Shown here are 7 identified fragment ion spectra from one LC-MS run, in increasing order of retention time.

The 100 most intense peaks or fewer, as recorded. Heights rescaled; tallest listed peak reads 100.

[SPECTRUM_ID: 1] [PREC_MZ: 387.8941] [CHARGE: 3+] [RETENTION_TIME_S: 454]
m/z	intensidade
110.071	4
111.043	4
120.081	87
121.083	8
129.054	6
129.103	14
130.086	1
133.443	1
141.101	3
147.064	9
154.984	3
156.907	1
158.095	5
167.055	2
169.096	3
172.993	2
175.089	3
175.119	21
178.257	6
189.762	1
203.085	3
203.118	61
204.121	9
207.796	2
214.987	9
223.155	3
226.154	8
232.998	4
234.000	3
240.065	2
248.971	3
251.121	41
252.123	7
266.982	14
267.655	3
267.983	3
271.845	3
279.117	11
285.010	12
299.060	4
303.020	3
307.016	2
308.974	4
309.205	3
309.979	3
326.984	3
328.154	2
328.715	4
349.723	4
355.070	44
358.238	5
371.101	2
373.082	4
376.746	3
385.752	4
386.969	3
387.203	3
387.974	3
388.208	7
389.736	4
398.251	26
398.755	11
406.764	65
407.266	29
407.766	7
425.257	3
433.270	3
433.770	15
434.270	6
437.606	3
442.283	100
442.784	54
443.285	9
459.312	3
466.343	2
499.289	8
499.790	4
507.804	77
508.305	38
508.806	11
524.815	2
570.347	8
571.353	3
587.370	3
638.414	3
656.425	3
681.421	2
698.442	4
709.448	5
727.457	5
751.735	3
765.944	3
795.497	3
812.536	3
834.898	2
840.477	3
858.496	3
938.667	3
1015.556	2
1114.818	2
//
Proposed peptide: FMAPKQKRR (confident, 99%)
Precursor error: +0.3 ppm | Bond coverage: 7 of 8 | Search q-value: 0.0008 | Protein match: Tyrosine-protein kinase BAZ1B (BAZ1B, Q9UIG0) | Protein positions: 1112-1120 | Residues whose order the peaks leave open: K7-R8
Peaks accounted for: 442.283 is y7^2+; 120.081 is imm F; 507.804 is y8^2+; 406.764 is y6^2+; 442.784 is y7^2+ 13C; 251.121 is a2; 508.305 is y8^2+ 13C; 407.266 is y6^2+ 13C; 398.251 is y6-17^2+; 175.119 is y1; 433.770 is y7-17^2+; 508.806 is y8^2+ 13C2; 398.755 is y6-17^2+ 13C; 279.117 is b2; 443.285 is y7^2+ 13C2; 570.347 is y4-17; 226.154 is int PK; 121.083 is imm F 13C; 499.289 is y8-17^2+; 407.766 is y6^2+ 13C2; 252.123 is a2 13C; 434.270 is y7-17^2+ 13C; 358.238 is y5^2+; 158.095 is y1-17; 499.790 is y8-17^2+ 13C; 349.723 is y5-17^2+; 698.442 is y5-17; 175.089 is int MA-28; 571.353 is y4-17 13C; 638.414 is int PKQKR; 141.101 is int AP-28; 587.370 is y4; 795.497 is y6-17; 203.085 is int MA; 169.096 is int AP; 459.312 is y3

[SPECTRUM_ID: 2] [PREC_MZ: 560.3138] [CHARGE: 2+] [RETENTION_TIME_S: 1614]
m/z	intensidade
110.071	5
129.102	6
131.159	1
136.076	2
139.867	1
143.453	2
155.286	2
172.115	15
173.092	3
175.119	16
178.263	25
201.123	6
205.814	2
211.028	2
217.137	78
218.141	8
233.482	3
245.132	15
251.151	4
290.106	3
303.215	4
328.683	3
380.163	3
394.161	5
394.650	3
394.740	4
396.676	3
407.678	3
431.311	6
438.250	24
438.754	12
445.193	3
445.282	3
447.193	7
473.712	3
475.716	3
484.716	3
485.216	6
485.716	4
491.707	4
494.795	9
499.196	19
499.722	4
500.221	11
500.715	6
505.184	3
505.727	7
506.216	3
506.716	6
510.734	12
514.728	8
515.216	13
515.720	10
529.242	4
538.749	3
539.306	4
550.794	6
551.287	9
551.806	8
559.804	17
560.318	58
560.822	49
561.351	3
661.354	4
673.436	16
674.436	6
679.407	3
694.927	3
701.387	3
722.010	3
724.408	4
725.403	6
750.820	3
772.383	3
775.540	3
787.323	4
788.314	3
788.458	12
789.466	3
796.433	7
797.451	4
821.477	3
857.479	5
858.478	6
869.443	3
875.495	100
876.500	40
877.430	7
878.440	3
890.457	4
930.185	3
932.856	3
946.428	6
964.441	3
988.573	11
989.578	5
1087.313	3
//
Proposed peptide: MISDIEKKR (confident, 99%)
Precursor error: +1.1 ppm | Bond coverage: 7 of 8 | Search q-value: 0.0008 | Protein match: Centromere protein U (CENPU, Q71F23) | Protein positions: 309-317 | Residues whose order the peaks leave open: I5-E6
Peaks accounted for: 875.495 is y7; 217.137 is a2; 560.318 is p^2+; 560.822 is p^2+ 13C; 876.500 is y7 13C; 438.250 is y7^2+; 175.119 is y1; 673.436 is y5; 245.132 is b2; 438.754 is y7^2+ 13C; 788.458 is y6; 988.573 is y8; 494.795 is y8^2+; 551.806 is p-17^2+; 218.141 is a2 13C; 447.193 is b4; 858.478 is y7-17; 201.123 is int IS; 674.436 is y5 13C; 431.311 is y3; 989.578 is y8 13C; 857.479 is y7-18; 394.740 is y6^2+; 303.215 is y2; 789.466 is y6 13C; 445.193 is int SDIE

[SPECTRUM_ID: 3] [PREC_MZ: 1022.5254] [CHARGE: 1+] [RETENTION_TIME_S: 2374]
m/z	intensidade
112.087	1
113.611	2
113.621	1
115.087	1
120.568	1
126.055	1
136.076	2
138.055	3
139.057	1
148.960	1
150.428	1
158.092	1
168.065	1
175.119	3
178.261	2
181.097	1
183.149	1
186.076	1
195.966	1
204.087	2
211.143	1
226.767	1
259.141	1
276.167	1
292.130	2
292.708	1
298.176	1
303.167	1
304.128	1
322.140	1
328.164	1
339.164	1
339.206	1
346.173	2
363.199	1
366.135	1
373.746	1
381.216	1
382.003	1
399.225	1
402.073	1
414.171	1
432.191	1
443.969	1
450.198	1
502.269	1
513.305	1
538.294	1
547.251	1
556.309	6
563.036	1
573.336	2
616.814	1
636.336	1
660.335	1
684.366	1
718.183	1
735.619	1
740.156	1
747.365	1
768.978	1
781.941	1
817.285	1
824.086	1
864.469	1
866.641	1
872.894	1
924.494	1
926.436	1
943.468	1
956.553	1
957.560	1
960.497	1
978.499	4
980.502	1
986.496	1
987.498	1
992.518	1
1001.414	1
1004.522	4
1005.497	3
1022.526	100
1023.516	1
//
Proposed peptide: GTYQPLSTR (confident, 99%)
Precursor error: -1.1 ppm | Bond coverage: 6 of 8 | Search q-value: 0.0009 | Protein match: WD repeat-containing protein 46 (WDR46, O15213) | Protein positions: 390-398 | Residues whose order the peaks leave open: G1-Y3
Peaks accounted for: 1022.526 is p; 556.309 is y5-17; 1004.522 is p-18; 175.119 is y1; 1005.497 is p-17; 573.336 is y5; 136.076 is imm Y; 363.199 is y3; 450.198 is b4; 298.176 is int PLS; 660.335 is b6; 276.167 is y2; 399.225 is int PLST; 747.365 is b7; 547.251 is b5; 432.191 is b4-18; 322.140 is b3; 684.366 is y6-17; 502.269 is int YQPL; 112.087 is imm R-17

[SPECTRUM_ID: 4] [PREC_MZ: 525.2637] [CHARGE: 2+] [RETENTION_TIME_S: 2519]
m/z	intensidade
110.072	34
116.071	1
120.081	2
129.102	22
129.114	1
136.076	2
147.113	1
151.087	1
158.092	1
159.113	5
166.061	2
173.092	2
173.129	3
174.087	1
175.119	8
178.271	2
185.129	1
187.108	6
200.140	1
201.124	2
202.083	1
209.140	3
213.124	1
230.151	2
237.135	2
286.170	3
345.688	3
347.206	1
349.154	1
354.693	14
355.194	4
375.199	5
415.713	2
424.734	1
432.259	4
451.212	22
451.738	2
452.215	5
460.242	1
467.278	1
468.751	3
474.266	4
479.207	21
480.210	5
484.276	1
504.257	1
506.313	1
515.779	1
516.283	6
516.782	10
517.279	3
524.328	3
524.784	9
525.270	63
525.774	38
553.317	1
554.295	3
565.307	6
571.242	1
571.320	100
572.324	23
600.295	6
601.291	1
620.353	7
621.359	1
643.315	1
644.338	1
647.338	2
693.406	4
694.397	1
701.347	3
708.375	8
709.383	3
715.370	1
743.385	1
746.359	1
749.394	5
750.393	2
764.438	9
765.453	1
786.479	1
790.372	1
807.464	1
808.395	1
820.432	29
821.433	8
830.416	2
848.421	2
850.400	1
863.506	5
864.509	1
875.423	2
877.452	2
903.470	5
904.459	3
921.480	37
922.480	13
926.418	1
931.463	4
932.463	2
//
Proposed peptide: [-17.0265]-QMVHPVAER (confident, 99%)
Precursor error: +0.4 ppm | Bond coverage: 6 of 8 | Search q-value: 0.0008 | Protein match: RNA polymerase I-specific transcription initiation factor RRN3 (RRN3, Q9NYV6) | Protein positions: 305-313 | Residues whose order the peaks leave open: Q1-V3
Peaks accounted for: 571.320 is y5; 110.072 is imm H; 572.324 is y5 13C; 451.212 is a4; 479.207 is b4; 354.693 is y6^2+; 175.119 is y1; 708.375 is y6; 375.199 is y3; 452.215 is a4 13C; 480.210 is b4 13C; 474.266 is y4; 355.194 is y6^2+ 13C; 554.295 is y5-17; 709.383 is y6 13C; 209.140 is int VH-28; 345.688 is y6-18^2+; 237.135 is int VH; 746.359 is b7; 129.114 is imm R; 158.092 is y1-17

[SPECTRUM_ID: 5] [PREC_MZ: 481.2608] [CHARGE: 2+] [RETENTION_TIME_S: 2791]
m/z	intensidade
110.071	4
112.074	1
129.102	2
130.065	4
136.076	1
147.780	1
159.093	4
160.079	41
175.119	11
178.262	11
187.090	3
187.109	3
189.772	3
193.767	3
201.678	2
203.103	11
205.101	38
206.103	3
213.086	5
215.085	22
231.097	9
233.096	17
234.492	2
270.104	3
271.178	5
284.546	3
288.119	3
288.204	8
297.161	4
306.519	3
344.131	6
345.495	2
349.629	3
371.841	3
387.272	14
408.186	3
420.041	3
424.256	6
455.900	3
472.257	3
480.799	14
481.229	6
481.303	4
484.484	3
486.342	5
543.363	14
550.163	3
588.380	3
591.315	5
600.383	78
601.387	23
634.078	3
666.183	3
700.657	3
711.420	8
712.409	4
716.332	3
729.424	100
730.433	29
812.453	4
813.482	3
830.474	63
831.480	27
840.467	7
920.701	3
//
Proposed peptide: MTEGGVVLR (confident, 99%)
Precursor error: +0.8 ppm | Bond coverage: 8 of 8 | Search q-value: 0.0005 | Protein match: Large ribosomal subunit protein uL18m (MRPL18, Q9H0U6) | Protein positions: 165-173 | Residues whose order the peaks leave open: none
Peaks accounted for: 729.424 is y7; 600.383 is y6; 830.474 is y8; 205.101 is a2; 730.433 is y7 13C; 831.480 is y8 13C; 601.387 is y6 13C; 215.085 is b2-18; 233.096 is b2; 543.363 is y5; 387.272 is y3; 175.119 is y1; 203.103 is int TE-28; 231.097 is int TE; 711.420 is y7-18; 288.204 is y2; 344.131 is b3-18; 486.342 is y4; 213.086 is int TE-18; 271.178 is y2-17; 472.257 is p-18^2+; 206.103 is a2 13C; 288.119 is int TEG

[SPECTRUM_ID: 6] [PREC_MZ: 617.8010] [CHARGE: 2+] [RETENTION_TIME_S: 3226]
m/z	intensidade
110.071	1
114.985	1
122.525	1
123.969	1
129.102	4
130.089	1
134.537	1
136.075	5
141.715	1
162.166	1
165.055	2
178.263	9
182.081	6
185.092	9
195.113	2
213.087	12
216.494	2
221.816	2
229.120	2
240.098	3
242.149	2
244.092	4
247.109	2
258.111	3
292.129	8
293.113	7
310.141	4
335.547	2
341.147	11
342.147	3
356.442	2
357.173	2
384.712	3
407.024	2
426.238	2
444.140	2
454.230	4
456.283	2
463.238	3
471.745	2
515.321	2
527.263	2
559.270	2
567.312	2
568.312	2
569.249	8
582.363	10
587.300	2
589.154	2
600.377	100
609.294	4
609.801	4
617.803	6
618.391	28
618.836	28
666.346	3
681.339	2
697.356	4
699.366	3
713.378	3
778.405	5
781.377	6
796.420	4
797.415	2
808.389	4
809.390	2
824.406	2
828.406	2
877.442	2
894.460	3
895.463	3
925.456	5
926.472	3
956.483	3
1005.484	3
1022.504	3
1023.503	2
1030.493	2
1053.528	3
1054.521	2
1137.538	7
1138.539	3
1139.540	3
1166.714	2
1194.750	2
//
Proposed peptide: PDQLDKVEQY (confident, 99%)
Precursor error: -0.2 ppm | Bond coverage: 9 of 9 | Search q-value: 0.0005 | Protein match: Exocyst complex component 3 (EXOC3, O60645) | Protein positions: 23-32 | Residues whose order the peaks leave open: none
Peaks accounted for: 213.087 is b2; 341.147 is b3; 185.092 is a2; 569.249 is b5; 292.129 is y2-18; 293.113 is y2-17; 1137.538 is y9; 182.081 is y1; 617.803 is p^2+; 781.377 is y6; 136.075 is imm Y; 925.456 is b8; 778.405 is b7-18; 609.801 is p-17^2+ 13C; 454.230 is b4; 796.420 is b7; 609.294 is p-17^2+; 697.356 is b6; 310.141 is y2; 1005.484 is y8-17; 666.346 is y5; 895.463 is y7 13C; 894.460 is y7; 1022.504 is y8; 1139.540 is y9 13C2; 1138.539 is y9 13C; 463.238 is b8^2+; 1053.528 is b9; 527.263 is b9^2+; 426.238 is a4; 1023.503 is y8 13C; 877.442 is y7-17; 456.283 is int LDKV

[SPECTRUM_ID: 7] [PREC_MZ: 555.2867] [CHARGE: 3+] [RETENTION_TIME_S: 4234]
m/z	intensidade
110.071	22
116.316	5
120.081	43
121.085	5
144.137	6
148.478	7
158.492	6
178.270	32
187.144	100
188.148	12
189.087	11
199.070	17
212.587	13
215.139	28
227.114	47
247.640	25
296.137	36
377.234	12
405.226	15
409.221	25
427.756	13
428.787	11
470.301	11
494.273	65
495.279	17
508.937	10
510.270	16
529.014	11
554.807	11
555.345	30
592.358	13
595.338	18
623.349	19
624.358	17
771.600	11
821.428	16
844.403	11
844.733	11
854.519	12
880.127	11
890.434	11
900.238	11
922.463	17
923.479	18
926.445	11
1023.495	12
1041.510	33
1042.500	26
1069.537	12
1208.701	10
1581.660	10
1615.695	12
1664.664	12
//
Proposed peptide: TLASHLPSDFTPAVHA (fairly confident, 90%)
Precursor error: +1.0 ppm | Bond coverage: 7 of 15 | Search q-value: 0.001 | Protein match: Hemoglobin subunit alpha (HBA, P01966) | Protein positions: 109-124 | Residues whose order the peaks leave open: T1-L2, A3-H5, P7-D9, P12-V14, H15-A16
Peaks accounted for: 187.144 is a2; 494.273 is y5; 227.114 is y2; 120.081 is imm F; 296.137 is int ASH; 1041.510 is y10; 215.139 is b2; 247.640 is y5^2+; 409.221 is int LASH; 110.071 is imm H; 623.349 is b6; 922.463 is b9; 495.279 is y5 13C; 510.270 is b5; 405.226 is int PAVH; 1069.537 is b10; 188.148 is a2 13C; 1023.495 is y10-18; 926.445 is y9-18; 121.085 is imm F 13C

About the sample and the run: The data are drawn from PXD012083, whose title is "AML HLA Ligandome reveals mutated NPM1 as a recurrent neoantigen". Origin (species): Homo sapiens. Sample details: clinical group: acute myeloid leukemia; extract: HLA-bound peptides (immunoprecipitation). No protease digestion was performed before the peptides were measured. Fragmentation = HCD.